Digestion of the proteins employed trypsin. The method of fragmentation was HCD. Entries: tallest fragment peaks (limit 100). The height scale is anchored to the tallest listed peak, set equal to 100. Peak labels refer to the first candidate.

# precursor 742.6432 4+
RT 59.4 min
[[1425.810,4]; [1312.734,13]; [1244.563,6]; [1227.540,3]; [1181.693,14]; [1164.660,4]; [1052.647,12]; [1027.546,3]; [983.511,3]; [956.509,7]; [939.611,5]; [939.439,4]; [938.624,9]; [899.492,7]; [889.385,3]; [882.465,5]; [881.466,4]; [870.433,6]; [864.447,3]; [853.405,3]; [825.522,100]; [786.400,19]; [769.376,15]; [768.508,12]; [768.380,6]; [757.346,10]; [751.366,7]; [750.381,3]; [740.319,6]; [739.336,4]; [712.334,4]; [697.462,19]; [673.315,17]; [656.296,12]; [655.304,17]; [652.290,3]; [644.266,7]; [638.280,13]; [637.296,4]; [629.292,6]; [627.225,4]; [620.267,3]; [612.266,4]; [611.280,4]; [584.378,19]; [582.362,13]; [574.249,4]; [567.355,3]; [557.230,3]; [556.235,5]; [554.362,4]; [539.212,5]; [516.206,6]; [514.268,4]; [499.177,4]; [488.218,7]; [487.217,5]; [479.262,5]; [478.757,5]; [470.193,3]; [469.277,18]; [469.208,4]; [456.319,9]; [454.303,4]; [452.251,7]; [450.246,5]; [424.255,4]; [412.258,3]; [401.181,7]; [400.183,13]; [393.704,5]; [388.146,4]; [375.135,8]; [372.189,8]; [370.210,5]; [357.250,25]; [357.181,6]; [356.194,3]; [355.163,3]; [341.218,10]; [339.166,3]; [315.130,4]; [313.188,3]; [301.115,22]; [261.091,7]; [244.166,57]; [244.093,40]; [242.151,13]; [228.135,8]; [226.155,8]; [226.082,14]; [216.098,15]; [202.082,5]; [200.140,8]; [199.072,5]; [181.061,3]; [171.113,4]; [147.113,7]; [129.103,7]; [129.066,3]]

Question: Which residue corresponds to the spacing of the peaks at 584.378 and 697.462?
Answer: That is a gap of 113.084, so it matches leucine or isoleucine (L/I) (residue mass 113.084).

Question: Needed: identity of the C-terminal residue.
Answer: K (lysine).

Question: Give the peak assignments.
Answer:
y8: 825.522
y2: 244.166
b2: 244.093
y3: 357.250
b3: 301.115
b8: 786.400
y5: 584.378
y6: 697.462
b7-H2O: 655.304
b7: 673.315
b8-NH3: 769.376
a2: 216.098
b2-H2O: 226.082
y11: 1181.693
y12: 1312.734
b4: 400.183
internal-QL: 242.151
y10: 1052.647
b7-NH3: 656.296
internal-IQV: 341.218
y4: 456.319
internal-NI-CO: 200.140
y2-H2O: 226.155
internal-MEN: 375.135
internal-NI: 228.135
a4: 372.189
y1: 147.113
y1-H2O: 129.103
b9: 899.492
internal-DQLM: 488.218
b10: 956.509
internal-ME: 261.091
internal-DQL: 357.181
b9-NH3: 882.465
b5: 487.217
b6-H2O: 556.235
internal-GAIQ: 370.210
internal-SN: 202.082
y13: 1425.810
b6: 574.249
internal-LG: 171.113
internal-IQVL: 454.303
internal-ADQ: 315.130
y11-NH3: 1164.660
internal-SNAD: 388.146
b5-H2O: 469.208
b11: 1027.546
y5-NH3: 567.355
internal-AIQV: 412.258
internal-AIQ: 313.188
internal-GA: 129.066
b5-NH3: 470.193
internal-NIGA: 356.194

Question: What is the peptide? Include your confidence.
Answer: NEGVSSVLLGASNADQLMENIGAIQVLPK - 0.99

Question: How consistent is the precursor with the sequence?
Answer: Error +1.8 ppm vs. calculated m/z 742.6418.